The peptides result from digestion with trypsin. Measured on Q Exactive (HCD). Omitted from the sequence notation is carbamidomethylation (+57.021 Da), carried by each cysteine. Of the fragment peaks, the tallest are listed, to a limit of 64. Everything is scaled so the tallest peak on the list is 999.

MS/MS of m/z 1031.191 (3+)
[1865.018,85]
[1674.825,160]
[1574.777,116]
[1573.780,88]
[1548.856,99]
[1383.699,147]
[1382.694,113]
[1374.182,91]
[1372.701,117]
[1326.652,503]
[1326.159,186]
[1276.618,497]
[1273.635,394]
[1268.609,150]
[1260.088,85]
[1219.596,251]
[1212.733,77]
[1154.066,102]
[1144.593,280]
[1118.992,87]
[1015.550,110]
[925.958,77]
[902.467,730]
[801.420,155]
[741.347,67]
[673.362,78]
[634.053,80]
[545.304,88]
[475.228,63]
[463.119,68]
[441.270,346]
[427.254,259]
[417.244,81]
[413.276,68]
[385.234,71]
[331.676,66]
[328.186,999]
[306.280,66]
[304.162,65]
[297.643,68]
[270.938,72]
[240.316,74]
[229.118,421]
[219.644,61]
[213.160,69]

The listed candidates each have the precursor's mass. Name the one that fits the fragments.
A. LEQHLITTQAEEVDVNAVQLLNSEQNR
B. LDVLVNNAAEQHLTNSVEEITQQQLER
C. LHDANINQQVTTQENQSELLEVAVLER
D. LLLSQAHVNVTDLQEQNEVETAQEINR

Answer B: LDVLVNNAAEQHLTNSVEEITQQQLER. b and y ions matched: 1 for A, 19 for B, 2 for C and 0 for D.

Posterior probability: 0.99
Labelled peaks: {"213.160": "int(VL)", "229.118": "b2", "304.162": "y2", "328.186": "b3", "413.276": "a4", "417.244": "y3", "427.254": "int(DVLV)", "441.270": "b4", "545.304": "y4", "673.362": "y5", "801.420": "y6", "902.467": "y7", "1015.550": "y8", "1144.593": "y9", "1154.066": "y20-NH3²⁺", "1219.596": "y21²⁺", "1273.635": "y10", "1276.618": "y22²⁺", "1326.159": "y23²⁺", "1326.652": "y23²⁺ iso1", "1372.701": "y11", "1374.182": "y24-NH3²⁺", "1382.694": "y24²⁺", "1573.780": "y13", "1574.777": "y13 iso1", "1674.825": "y14"}